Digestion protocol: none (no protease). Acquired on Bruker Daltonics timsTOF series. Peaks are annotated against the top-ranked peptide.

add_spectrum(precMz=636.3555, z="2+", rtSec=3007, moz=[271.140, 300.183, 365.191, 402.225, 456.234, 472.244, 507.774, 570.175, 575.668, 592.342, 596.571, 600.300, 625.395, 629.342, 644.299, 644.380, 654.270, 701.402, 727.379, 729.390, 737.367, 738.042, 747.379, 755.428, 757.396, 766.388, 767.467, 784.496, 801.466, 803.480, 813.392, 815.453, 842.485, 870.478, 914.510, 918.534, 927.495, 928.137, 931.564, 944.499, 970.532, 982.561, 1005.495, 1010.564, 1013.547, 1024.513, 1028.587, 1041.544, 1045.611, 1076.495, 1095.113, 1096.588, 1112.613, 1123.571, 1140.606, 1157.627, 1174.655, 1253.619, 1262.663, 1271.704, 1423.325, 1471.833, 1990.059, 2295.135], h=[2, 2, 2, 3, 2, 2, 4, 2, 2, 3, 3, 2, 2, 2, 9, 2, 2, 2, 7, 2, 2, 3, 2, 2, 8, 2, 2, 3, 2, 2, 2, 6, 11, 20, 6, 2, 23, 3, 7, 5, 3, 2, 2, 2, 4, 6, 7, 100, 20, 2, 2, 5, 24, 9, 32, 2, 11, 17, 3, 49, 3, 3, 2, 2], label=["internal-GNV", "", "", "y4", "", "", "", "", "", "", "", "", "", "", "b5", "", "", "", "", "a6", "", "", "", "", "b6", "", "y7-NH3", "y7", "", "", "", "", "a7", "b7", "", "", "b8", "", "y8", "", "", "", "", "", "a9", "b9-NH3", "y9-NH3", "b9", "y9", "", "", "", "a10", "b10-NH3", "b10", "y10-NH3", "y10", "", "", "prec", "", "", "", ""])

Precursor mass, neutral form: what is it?
1270.696 Da [(m/z − 1.00728) × 2].

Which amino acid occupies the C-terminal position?
Leucine or isoleucine, L/I.

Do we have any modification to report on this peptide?
No, none to report.

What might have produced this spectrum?
PENFRLLGNVL (firm)

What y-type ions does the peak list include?
y4, y7, y8, y9 and y10.

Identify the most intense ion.
Ion b9 is the peak at m/z 1041.544: the first 9 residues (PENFRLLGN), charge 1+.